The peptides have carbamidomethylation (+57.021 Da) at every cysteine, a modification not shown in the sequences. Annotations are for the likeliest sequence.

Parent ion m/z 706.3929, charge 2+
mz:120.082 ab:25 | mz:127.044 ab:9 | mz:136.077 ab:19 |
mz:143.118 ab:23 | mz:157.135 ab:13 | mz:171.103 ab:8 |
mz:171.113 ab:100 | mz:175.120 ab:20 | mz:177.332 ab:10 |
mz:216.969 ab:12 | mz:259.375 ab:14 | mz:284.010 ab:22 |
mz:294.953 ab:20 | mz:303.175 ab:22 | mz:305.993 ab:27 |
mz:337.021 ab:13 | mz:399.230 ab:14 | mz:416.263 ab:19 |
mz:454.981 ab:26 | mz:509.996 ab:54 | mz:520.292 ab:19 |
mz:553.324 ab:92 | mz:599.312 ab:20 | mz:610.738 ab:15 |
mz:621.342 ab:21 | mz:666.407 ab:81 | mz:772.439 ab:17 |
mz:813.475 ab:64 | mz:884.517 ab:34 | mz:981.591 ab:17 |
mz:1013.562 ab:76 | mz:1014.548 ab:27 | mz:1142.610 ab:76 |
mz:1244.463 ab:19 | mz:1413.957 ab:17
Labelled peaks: 120.082 Imm-F, 143.118 a(2), 171.113 b(2), 175.120 y(1), 303.175 y(2), 399.230 b(4), 416.263 y(3), 553.324 y(4), 599.312 b(6), 621.342 y(10)²⁺, 666.407 y(5), 813.475 y(6), 884.517 y(7), 1013.562 y(8), 1142.610 y(9)
What it could be:
1. VAVEEAFIHIQR (prob. 99%)
Mods: none
Monoisotopic mass: 1410.7619 Da
Error: +6.6 ppm
Backbone bonds with an ion: 10 of 11
Protein: Vang-like protein 1 (VANGL1, Q8TAA9)
Measured neutral mass: 1410.771 Da
Order not shown by the fragments: V1-A2

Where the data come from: Sample species: Homo sapiens. Fragmentation: HCD.